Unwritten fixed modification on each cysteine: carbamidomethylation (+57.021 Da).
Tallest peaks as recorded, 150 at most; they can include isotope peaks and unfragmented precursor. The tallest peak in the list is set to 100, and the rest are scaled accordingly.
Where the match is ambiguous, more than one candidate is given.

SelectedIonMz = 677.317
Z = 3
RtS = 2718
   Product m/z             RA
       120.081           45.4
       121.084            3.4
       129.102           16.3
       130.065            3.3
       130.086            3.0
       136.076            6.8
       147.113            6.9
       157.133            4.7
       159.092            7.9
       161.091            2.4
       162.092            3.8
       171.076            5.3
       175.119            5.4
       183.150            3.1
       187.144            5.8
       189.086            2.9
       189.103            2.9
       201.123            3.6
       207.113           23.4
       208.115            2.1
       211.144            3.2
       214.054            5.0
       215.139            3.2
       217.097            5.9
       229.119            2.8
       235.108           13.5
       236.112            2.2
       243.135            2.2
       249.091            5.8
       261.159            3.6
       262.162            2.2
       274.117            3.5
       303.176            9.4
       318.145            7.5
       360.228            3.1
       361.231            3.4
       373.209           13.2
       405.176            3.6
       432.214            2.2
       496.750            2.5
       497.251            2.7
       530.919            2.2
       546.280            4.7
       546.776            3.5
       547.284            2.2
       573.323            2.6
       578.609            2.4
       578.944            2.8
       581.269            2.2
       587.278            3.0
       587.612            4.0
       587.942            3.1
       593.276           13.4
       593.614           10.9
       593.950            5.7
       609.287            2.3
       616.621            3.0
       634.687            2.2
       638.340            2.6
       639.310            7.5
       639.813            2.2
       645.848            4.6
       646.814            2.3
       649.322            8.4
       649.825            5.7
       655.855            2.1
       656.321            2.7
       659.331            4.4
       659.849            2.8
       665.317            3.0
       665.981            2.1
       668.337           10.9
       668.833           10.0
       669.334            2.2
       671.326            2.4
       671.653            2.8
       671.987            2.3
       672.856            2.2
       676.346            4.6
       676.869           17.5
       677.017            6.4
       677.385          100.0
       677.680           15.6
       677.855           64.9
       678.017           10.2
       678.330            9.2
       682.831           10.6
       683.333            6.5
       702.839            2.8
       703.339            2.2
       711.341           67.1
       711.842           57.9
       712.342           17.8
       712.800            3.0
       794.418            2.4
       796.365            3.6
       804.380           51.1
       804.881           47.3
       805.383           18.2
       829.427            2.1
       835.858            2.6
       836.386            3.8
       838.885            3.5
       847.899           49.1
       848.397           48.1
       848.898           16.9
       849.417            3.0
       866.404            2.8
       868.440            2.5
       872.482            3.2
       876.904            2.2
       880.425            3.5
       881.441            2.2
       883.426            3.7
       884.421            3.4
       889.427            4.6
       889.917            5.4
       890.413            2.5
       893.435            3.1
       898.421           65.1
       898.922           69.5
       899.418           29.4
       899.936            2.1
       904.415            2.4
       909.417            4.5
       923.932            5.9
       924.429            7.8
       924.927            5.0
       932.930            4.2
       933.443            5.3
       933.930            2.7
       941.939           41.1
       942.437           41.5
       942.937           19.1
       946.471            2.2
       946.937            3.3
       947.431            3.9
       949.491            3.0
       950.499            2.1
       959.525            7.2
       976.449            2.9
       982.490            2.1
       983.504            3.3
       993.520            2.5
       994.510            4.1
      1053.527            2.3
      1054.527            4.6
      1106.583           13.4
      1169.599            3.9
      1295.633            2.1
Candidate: FSTSWGSWVRCPFEQR (confidence 99%)
Monoisotopic mass: 2028.9265 Da
Marked peaks: imm. F (120.081) | imm. F iso1 (121.084) | imm. W (159.092) | int(ST-CO) (161.091) | int(ST-H2O) (171.076) | y1+ (175.119) | int(ST) (189.086) | a2+ (207.113) | a2+ iso1 (208.115) | b2-H2O+ (217.097) | b2+ (235.108) | b2+ iso1 (236.112) | int(SW) (274.117) | y2+ (303.176) | b3-H2O+ (318.145) | b4-H2O+ (405.176) | y8++ (546.280) | y8++ iso1 (546.776) | y9++ (639.310) | y9++ iso1 (639.813) | y10++ (682.831) | y10++ iso1 (683.333) | y11++ (711.341) | y11++ iso1 (711.842) | y11++ iso2 (712.342) | y12++ (804.380) | y12++ iso1 (804.881) | y12++ iso2 (805.383) | y13-H2O++ (838.885) | y13++ (847.899) | y13++ iso1 (848.397) | y13++ iso2 (848.898) | y14-NH3++ (889.917) | y14-NH3++ iso1 (890.413) | y14++ (898.421) | y14++ iso1 (898.922) | y14++ iso2 (899.418) | y15-H2O++ (932.930) | y15++ (941.939) | y15++ iso1 (942.437) | y15++ iso2 (942.937)

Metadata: Sample details: run type: standard. The technique used to fragment the peptides was HCD. No biological sample was used; the peptides were synthesised.